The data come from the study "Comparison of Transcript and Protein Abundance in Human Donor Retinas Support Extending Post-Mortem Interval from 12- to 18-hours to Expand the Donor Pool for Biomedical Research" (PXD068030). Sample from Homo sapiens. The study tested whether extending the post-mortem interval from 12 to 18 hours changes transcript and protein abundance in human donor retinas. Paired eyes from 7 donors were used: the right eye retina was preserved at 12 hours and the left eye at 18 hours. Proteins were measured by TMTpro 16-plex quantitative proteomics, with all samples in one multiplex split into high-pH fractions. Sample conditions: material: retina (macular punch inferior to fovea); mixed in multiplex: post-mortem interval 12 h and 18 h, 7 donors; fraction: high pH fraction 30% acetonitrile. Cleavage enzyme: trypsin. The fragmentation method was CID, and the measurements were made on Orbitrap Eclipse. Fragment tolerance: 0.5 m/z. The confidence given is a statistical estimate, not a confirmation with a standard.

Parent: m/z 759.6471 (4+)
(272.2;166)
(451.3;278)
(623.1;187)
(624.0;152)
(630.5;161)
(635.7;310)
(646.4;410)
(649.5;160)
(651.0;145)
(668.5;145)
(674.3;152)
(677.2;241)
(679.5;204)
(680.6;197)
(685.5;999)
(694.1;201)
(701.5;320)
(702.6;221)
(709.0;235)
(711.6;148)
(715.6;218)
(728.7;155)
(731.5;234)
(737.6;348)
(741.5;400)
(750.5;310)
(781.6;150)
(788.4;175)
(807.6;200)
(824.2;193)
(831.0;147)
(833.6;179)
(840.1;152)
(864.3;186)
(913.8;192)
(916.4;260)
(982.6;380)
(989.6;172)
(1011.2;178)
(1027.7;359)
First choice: SHEILSISDPQTLASVLTAGVQSSLNDPR
Conf.: high
Alternative assignments: none
Chemical formula: C129H215N37O47; Mass error: +0.7 ppm; Explained intensity: 31%; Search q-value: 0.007; From protein: Retinol-binding protein 3 (RBP3, P10745); Position in protein: 58-86; Neutral mass: 3034.559 Da; Order taken from the database: S1-D9, P10-L13, A14-V16, T18-G20, S24-D27, P28-R29
What each peak is: b9 or b19²⁺ at 982.6; y20²⁺ at 1027.7; y6 at 701.5; y8 at 916.4; y13²⁺ at 679.5; y12²⁺ at 623.1; b20²⁺ at 1011.2; y7 at 788.4; y2 at 272.2; b6-H2O at 649.5; b16²⁺ at 840.1; b15-H2O²⁺ at 781.6; b13²⁺ at 711.6; b16-H2O²⁺ at 831.0